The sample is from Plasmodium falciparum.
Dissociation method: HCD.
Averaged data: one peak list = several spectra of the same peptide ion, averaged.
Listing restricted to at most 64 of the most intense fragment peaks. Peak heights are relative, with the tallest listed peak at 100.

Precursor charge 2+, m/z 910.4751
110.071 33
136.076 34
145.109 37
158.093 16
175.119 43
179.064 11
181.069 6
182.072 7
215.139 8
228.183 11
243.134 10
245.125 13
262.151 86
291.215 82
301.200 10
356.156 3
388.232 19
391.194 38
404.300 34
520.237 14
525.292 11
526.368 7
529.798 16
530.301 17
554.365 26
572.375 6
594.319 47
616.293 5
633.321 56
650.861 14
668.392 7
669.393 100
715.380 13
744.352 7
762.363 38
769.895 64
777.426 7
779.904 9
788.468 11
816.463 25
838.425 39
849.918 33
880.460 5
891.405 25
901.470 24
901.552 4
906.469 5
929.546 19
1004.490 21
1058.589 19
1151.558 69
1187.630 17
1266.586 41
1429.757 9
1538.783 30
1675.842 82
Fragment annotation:
y1 +R: 175.119
y2 +S: 262.151
y3 +E: 391.194
y4 +E: 520.237
y5 +L: 633.321
y6 +E: 762.363
y7 +E: 891.405
y8 +L: 1004.490
y9 +F: 1151.558
y10 +D: 1266.586
y11 +K[iTRAQ4plex]: 1538.783
y11^2+: 769.895
b2 +[iTRAQ4plex]-HK[iTRAQ4plex]: 554.365
b3 +D: 669.393
b4 +F: 816.463
b5 +L: 929.546
b6 +E: 1058.589
b6^2+: 529.798
b7 +E: 1187.630
b7^2+: 594.319
b8^2+ +L: 650.861
b9 +E: 1429.757
b9^2+: 715.380
b10^2+ +E: 779.904
y1-17: 158.093
y2-17: 245.125
y5-17: 616.293
y6-18: 744.352
a2: 526.368
a4: 788.468
a5: 901.552
precursor-18^2+: 901.470
internal LE-28: 215.139
internal LE: 243.134
internal K[iTRAQ4plex]D: 388.232
immonium H: 110.071
cleaved tag: 145.109
b6^2+ isotope: 530.301
Sequence: [iTRAQ4plex]-HK[iTRAQ4plex]DFLEELEESR (0.99)
PTMs: an iTRAQ 4-plex tag on the N-terminus and an iTRAQ 4-plex tag on K2
Chemical formula: C74[13C]6H126N20[15N]2O26
Theoretical neutral mass: 1818.9356 Da
Bond coverage: 11 of 11